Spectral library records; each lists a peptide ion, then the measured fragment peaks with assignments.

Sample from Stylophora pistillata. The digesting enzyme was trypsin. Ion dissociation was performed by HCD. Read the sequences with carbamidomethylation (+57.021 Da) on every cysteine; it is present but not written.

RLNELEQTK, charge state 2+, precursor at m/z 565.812
120.081, 60
129.066, 33
129.102, 999 = y1-H2O
130.086, 261 = y1-NH3
131.118, 83
136.076, 80
147.113, 524 = y1
175.119, 209
186.123, 35
197.129, 34
201.123, 52
212.103, 55
215.139, 79
216.098, 205
230.149, 110 = y2-H2O
240.098, 55
240.133, 141
248.160, 393 = y2
250.118, 33
258.146, 59
274.122, 63
303.377, 35
331.142, 143
358.208, 107 = y3-H2O
359.193, 168 = y3-NH3
376.219, 103 = y3
408.690, 137
428.735, 58
443.236, 153
493.251, 114
505.264, 70 = y4
508.751, 291
513.280, 292 = b4
536.287, 62
547.794, 69
548.298, 104
556.334, 44
556.813, 430
557.303, 444 = prec-NH3²⁺
558.262, 144
595.310, 51
626.362, 341 = b5
626.806, 76
678.325, 56
679.315, 150
686.358, 244
721.346, 59
727.408, 146 = a6
738.381, 74 = b6-NH3
755.404, 795 = b6
772.433, 74
816.371, 163
855.470, 154 = a7
856.464, 273
863.398, 58
866.441, 73 = b7-NH3
883.462, 654 = b7
915.450, 93
940.497, 83
956.523, 176
966.496, 101 = b8-H2O
984.511, 284 = b8
1001.548, 63
1002.545, 98
Est. probability: 99%